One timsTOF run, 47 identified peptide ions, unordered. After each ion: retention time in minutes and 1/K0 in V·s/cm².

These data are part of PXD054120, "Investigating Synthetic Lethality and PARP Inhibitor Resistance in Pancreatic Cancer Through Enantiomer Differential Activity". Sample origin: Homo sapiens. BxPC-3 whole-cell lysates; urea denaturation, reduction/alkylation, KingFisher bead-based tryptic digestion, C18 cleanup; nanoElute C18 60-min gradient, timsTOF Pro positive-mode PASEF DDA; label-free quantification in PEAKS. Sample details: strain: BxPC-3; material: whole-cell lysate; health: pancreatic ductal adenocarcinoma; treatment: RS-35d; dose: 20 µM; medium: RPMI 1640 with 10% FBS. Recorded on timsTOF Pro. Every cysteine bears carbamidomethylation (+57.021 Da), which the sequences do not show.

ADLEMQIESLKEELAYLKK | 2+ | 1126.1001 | 47.4 min | 1.326
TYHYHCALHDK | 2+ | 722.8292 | 11.1 min | 1.001
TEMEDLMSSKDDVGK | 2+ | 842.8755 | 27.5 min | 1.083
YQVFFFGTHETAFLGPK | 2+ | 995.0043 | 45.5 min | 1.234
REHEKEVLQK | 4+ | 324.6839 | 7.2 min | 0.685
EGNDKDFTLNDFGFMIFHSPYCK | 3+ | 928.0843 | 50.9 min | 1.091
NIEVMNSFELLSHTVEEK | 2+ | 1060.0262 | 46.6 min | 1.304
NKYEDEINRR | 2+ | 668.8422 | 14.2 min | 0.948
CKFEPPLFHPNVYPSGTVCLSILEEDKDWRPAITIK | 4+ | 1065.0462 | 47.4 min | 1.208
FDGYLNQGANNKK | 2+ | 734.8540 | 17.7 min | 0.992
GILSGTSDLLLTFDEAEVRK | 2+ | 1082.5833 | 50.0 min | 1.303
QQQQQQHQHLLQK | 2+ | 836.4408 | 7.5 min | 1.070
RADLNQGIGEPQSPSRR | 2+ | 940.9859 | 16.8 min | 1.115
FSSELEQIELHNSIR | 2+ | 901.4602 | 34.3 min | 1.176
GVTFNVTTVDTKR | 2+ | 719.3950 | 26.3 min | 1.032
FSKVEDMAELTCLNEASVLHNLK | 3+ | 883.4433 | 43.1 min | 1.117
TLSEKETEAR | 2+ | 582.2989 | 11.3 min | 0.921
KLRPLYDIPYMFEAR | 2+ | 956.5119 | 42.0 min | 1.156
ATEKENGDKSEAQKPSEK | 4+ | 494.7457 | 6.9 min | 0.827
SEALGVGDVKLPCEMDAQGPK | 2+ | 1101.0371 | 36.1 min | 1.201
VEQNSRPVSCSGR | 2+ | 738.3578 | 7.4 min | 0.980
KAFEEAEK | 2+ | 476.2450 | 7.8 min | 0.819
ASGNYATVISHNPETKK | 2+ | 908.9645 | 17.5 min | 1.168
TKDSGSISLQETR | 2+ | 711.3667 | 16.9 min | 0.985
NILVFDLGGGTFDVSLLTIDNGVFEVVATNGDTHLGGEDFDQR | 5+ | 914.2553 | 59.3 min | 1.083
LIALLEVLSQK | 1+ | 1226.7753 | 52.5 min | 1.267
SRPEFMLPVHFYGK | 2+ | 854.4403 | 36.9 min | 1.074
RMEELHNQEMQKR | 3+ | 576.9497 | 12.1 min | 0.851
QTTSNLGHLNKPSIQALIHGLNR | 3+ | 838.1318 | 34.7 min | 1.075
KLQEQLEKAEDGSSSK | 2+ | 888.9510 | 16.3 min | 1.078
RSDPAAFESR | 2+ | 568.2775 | 14.5 min | 0.886
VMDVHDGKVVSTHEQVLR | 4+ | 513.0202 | 21.4 min | 0.871
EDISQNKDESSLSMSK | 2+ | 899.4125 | 16.6 min | 1.091
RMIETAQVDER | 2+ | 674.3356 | 17.3 min | 0.963
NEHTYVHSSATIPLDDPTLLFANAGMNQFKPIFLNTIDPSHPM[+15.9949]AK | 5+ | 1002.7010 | 53.2 min | 1.199
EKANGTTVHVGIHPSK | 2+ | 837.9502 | 13.3 min | 1.072
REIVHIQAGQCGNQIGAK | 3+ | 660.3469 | 20.2 min | 0.876
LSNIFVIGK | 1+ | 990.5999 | 37.4 min | 1.198
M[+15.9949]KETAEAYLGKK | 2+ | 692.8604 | 13.9 min | 1.023
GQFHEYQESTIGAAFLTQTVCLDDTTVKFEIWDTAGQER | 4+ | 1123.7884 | 58.4 min | 1.280
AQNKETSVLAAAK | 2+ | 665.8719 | 16.1 min | 0.982
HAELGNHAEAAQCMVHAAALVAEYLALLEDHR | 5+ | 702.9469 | 56.9 min | 1.003
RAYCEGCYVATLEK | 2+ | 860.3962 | 24.7 min | 1.090
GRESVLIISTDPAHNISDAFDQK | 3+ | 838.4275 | 39.0 min | 0.969
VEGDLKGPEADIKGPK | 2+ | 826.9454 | 20.5 min | 1.065
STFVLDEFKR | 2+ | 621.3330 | 32.6 min | 0.962
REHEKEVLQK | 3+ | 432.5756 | 7.2 min | 0.753